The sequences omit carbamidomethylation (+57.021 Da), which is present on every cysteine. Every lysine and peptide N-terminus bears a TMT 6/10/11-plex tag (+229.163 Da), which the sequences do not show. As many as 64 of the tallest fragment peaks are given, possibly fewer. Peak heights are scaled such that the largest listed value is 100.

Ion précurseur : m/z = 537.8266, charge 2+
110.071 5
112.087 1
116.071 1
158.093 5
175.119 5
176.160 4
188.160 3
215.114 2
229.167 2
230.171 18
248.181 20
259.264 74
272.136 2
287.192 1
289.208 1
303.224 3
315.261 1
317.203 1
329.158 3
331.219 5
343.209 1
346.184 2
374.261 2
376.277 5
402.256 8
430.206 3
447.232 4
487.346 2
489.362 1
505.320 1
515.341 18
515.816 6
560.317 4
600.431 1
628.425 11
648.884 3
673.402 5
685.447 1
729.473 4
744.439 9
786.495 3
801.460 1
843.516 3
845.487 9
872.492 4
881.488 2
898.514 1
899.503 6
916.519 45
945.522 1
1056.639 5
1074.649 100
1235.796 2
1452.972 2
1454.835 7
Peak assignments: [(175.119, "y1 +R"), (346.184, "y4 +GGG"), (447.232, "y5 +T"), (560.317, "y6 +I"), (673.402, "y7 +L"), (744.439, "y8 +A"), (331.219, "b1 +T"), (402.256, "b2 +A"), (515.341, "b3 +L"), (628.425, "b4 +I"), (729.473, "b5 +T"), (786.495, "b6 +G"), (843.516, "b7 +G"), (158.093, "y1-17"), (215.114, "y2-17"), (272.136, "y3-17"), (329.158, "y4-17"), (430.206, "y5-17"), (303.224, "a1"), (374.261, "a2"), (487.346, "a3"), (600.431, "a4"), (1074.649, "p"), (112.087, "immonium R-17"), (230.171, "intact tag")]
Possible sequences: {"TALITGGGR": "99%"}
Modifications: only the fixed ones; Calculated monoisotopic mass: 1073.6396 Da; Backbone bonds with an ion: 8 of 8; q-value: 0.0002; Taxon: Bacillus subtilis; Order taken from the database: none

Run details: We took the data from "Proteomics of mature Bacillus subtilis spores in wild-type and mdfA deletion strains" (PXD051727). Sample origin: Bacillus subtilis PY79. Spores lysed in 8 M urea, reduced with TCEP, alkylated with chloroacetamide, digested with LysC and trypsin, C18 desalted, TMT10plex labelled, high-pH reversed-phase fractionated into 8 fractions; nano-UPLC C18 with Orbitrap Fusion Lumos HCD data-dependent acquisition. The sample: strain: PY79; material: mature spores; extract: high pH reversed-phase peptide fraction; fraction: 7. For digestion, trypsin was used.